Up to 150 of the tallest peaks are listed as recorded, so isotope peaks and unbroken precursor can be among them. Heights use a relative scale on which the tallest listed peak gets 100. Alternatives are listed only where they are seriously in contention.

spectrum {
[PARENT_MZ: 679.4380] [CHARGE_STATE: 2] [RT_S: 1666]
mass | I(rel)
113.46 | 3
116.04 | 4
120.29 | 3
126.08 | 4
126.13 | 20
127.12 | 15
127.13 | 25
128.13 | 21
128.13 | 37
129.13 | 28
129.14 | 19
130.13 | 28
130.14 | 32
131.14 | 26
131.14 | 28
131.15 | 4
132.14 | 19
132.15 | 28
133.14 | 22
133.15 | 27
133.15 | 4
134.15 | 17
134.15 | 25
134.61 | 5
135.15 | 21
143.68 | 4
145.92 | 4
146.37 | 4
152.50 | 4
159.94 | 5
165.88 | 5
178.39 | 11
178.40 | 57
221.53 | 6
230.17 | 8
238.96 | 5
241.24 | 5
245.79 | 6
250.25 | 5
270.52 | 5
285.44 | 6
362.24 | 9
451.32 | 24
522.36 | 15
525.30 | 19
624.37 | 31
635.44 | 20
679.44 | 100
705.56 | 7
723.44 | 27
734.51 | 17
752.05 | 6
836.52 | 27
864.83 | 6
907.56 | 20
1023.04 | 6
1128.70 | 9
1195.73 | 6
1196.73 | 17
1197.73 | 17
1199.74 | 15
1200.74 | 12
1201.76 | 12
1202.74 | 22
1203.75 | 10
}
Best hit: [TMTpro]-GYVVLAK[TMTpro]
Estimated confidence: 99%
Modified residues: a TMTpro tag on the N-terminus and a TMTpro tag on K7
Elemental formula: C52[13C]14H110N10[15N]4O15
Mass error: -0.9 ppm
Bond coverage: 6 of 6
Protein: Aldehyde reductase YPR1 (YPR1, Q12458)
Position in protein: 258-264
Neutral mass: 1356.861 Da
Residues the ladder does not order: none
Peak identities: [(126.13, "reporter"), (127.12, "reporter"), (127.13, "reporter"), (128.13, "reporter"), (128.13, "reporter"), (129.13, "reporter"), (129.14, "reporter"), (130.13, "reporter"), (130.14, "reporter"), (131.14, "reporter"), (131.14, "reporter"), (131.15, "reporter"), (132.14, "reporter"), (132.15, "reporter"), (133.14, "reporter"), (133.15, "reporter"), (133.15, "reporter"), (134.15, "reporter"), (134.15, "reporter"), (135.15, "reporter"), (362.24, "b1"), (451.32, "y1"), (522.36, "y2"), (525.30, "b2"), (624.37, "b3"), (635.44, "y3"), (679.44, "p 2+"), (723.44, "b4"), (734.51, "y4"), (836.52, "b5"), (907.56, "b6")]

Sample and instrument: In terms of species, the sample is from Saccharomyces cerevisiae. Recorded for this sample: strain: W303; material: cells; genotype: wild type; medium: YEPD (yeast extract, peptone, glucose); method: TMT isobaric labelling. The proteins had been digested by trypsin. MS2 fragmentation method: HCD.